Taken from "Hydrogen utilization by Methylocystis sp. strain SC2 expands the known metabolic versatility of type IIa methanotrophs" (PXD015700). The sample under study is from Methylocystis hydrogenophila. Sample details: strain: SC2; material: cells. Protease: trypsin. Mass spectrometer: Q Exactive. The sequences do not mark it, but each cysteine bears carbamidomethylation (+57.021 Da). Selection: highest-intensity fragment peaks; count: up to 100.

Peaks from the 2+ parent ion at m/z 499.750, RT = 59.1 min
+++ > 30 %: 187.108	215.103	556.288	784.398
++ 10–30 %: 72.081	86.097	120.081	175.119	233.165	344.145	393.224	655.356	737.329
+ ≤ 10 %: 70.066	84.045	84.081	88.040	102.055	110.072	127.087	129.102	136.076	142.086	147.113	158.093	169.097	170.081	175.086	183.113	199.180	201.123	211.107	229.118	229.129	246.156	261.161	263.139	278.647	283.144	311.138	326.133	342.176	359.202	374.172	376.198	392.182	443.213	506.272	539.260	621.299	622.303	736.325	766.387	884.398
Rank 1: DVEVYFAR (99%)
Mods: none
Intensity explained: 77%
Neutral mass: 997.485 Da
Residues whose order the peaks leave open: D1-V2
Fragment matches:
72.081	imm(V)
84.045	imm(E-H2O)
88.040	a1
102.055	imm(E)
120.081	imm(F)
136.076	imm(Y)
158.093	y1-NH3
175.119	y1
187.108	a2
201.123	internal-VE-CO
211.107	internal-VE-H2O
215.103	b2
229.118	internal-VE
229.129	y2-NH3
246.156	y2
263.139	internal-VY
278.647	y4²⁺
283.144	internal-YF-CO
311.138	internal-YF
326.133	b3-H2O
344.145	b3
374.172	internal-EVY-H2O
376.198	y3-NH3
392.182	internal-EVY
393.224	y3
443.213	b4
539.260	y4-NH3
556.288	y4
655.356	y5
766.387	y6-H2O
784.398	y6